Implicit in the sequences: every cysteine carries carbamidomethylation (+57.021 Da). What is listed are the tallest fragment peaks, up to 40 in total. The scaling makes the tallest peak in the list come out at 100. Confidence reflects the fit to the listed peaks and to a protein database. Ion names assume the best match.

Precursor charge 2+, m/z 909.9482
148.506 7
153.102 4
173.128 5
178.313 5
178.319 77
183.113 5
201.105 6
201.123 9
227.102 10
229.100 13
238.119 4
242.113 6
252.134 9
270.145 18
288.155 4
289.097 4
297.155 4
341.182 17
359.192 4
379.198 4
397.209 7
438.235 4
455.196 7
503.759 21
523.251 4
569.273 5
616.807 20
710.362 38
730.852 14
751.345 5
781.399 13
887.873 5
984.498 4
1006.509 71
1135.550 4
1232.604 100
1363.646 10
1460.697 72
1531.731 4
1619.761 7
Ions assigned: {"173.128": "a2", "183.113": "b2-H2O", "201.105": "int PM-CO", "201.123": "b2", "227.102": "int PE", "229.100": "int PM", "270.145": "b3-H2O", "288.155": "b3", "297.155": "int PQA", "341.182": "b4-H2O", "359.192": "b4", "438.235": "b5-H2O", "455.196": "int PMPE", "503.759": "y9 2+", "523.251": "int PEPQA", "569.273": "b6-H2O", "616.807": "y11 2+", "710.362": "y6", "730.852": "y13 2+", "781.399": "y7", "1006.509": "y9", "1135.550": "y10", "1232.604": "y11", "1363.646": "y12", "1460.697": "y13", "1531.731": "y14"}
Peptide: VTSAPMPEPQAPGRYFA (prob. 99%)
Mods: none; Formula: C82H123N21O24S; Explained intensity: 76%; Bond coverage: 9 of 16; Precursor neutral mass: 1817.882 Da; Order not fixed by the main ion series: V1-T2, P9-Q10, P12-A17

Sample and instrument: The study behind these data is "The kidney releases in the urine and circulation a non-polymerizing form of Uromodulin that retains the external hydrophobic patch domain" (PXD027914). The sample was prepared from Homo sapiens. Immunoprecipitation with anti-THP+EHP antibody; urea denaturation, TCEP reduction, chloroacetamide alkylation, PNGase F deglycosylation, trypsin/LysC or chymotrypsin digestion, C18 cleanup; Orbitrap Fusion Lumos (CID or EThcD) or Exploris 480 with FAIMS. Sample details: method: Orbitrap Fusion Lumos, chymotrypsin digest, EThcD. Proteolytic enzyme: chymotrypsin. Fragmented using HCD.